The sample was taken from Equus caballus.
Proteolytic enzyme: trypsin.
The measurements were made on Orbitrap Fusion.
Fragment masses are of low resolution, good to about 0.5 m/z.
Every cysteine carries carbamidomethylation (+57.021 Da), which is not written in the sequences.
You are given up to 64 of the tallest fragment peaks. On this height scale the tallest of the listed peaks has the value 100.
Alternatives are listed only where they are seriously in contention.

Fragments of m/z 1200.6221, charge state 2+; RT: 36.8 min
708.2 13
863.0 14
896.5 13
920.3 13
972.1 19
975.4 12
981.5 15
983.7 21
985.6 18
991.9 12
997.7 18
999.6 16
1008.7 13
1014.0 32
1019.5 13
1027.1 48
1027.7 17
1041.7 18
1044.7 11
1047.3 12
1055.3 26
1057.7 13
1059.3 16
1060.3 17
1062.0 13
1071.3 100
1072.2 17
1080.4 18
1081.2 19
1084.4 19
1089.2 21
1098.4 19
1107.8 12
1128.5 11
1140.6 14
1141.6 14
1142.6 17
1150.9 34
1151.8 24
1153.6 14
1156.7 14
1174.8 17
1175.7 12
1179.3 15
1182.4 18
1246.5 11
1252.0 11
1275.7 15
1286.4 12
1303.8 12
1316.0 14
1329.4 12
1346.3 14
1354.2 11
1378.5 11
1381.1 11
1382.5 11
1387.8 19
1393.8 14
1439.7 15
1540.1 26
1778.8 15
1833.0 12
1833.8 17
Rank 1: LAVFHGETEIQNQTDLLSLSGK
Conf.: 0.90
Close rivals: none
Formula: C105H170N28O36
Theoretical neutral mass: 2399.2333 Da
Error: -1.5 ppm
Bond coverage: 4 of 21
Organism: Equus caballus
Peak labels: 985.6 = y18(2+), 1059.3 = y19(2+), 1303.8 = y12, 1833.0 = y17